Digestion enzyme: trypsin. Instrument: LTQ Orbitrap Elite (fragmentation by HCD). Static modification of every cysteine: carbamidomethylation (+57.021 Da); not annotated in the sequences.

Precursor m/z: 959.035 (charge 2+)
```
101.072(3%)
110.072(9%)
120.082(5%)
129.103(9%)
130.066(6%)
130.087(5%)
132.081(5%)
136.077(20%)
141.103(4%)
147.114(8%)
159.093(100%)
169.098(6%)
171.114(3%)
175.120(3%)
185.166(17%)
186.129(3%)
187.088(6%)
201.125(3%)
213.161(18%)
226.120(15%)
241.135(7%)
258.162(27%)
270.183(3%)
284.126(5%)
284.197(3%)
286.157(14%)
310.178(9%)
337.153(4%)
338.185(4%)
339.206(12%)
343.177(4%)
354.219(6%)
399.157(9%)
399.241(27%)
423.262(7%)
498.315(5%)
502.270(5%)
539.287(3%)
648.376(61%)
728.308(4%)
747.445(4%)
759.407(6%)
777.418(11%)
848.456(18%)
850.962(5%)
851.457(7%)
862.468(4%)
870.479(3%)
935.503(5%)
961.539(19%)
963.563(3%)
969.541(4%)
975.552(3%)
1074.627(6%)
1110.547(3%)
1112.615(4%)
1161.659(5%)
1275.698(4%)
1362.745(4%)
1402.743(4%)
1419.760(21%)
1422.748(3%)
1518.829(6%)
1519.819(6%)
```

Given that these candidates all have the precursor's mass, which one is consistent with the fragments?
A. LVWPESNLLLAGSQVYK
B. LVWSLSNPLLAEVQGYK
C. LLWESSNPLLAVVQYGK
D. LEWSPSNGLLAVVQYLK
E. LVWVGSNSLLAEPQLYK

E
Tally of matched b and y ions: 5 for A, 5 for B, 1 for C, 2 for D and 16 for E.

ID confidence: firm, 99%
Explained peaks: {"147.114": "y1", "310.178": "y2", "423.262": "y3", "648.376": "y5", "777.418": "y6", "848.456": "y7", "961.539": "y8", "1074.627": "y9", "1161.659": "y10", "1275.698": "y11", "1362.745": "y12", "1419.760": "y13", "1518.829": "y14", "213.161": "b2", "399.241": "b3", "498.315": "b4", "129.103": "y1-H2O", "130.087": "y1-NH3", "759.407": "y6-H2O", "185.166": "a2", "201.125": "internal SL", "226.120": "internal PQ", "258.162": "internal VW-CO", "286.157": "internal VW", "339.206": "internal PQL", "343.177": "internal WVG", "502.270": "internal PQLY", "101.072": "imm. Q", "136.077": "imm. Y", "159.093": "imm. W"}